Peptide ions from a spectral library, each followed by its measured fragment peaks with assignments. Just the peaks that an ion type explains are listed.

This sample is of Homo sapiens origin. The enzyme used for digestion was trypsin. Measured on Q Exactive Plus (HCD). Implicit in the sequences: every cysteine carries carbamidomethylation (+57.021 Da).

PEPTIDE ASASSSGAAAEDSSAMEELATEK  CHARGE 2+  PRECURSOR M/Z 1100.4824
BEGIN PEAKS
147.113;0.316 (y1),
159.076;0.473 (b2),
212.103;0.397 (b3-H2O),
228.099;0.289 (int SAS-H2O),
230.113;0.186 (b3),
246.108;0.190 (int SAS),
272.124;0.199 (int AAE),
299.135;0.210 (b4-H2O),
377.203;0.675 (y3),
448.241;0.663 (y4),
530.216;0.368 (b7-H2O),
561.324;0.653 (y5),
601.264;0.447 (b8-H2O),
619.265;0.256 (b8),
819.400;0.322 (y7),
950.455;0.425 (y8),
1021.482;0.289 (y9),
1108.520;0.425 (y10),
1195.549;0.541 (y11),
1310.572;0.741 (y12),
1439.621;1.000 (y13),
1510.663;0.953 (y14),
1581.691;0.858 (y15)
END PEAKS
How sure: very high, 98%